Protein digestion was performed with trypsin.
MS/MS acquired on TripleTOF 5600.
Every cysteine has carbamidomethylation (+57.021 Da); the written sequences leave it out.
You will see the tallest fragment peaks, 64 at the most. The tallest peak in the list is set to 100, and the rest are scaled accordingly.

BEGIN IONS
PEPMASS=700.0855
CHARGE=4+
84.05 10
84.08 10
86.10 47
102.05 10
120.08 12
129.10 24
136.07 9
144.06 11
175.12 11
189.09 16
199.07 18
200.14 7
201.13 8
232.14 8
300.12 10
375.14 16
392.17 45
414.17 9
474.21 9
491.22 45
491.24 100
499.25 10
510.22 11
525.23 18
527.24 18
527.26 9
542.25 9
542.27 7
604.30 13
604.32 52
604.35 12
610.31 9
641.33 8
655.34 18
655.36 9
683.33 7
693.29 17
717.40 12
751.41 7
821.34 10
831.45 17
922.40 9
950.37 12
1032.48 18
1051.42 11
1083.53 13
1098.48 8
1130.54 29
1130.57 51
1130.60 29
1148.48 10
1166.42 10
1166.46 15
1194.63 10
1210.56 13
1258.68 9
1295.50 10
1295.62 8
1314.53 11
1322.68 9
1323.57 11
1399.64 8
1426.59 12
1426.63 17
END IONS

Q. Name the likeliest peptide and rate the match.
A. DTEQYEREDFLIKPSDNLIVCGR (99%)

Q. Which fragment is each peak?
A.
- 84.08: immonium K-NH3
- 86.10: immonium L/I
- 102.05: immonium E
- 120.08: immonium F
- 136.07: immonium Y
- 175.12: y1
- 189.09: a2
- 199.07: b2-H2O
- 232.14: y2
- 300.12: int(PSD)
- 375.14: y3-NH3
- 392.17: y3
- 474.21: y4-NH3
- 491.24: y4
- 604.32: y5
- 717.40: y6
- 831.45: y7
- 922.40: b7
- 1051.42: b8
- 1130.57: y10
- 1166.46: b9
- 1258.68: y11
- 1295.50: b10-H2O
- 1426.63: b11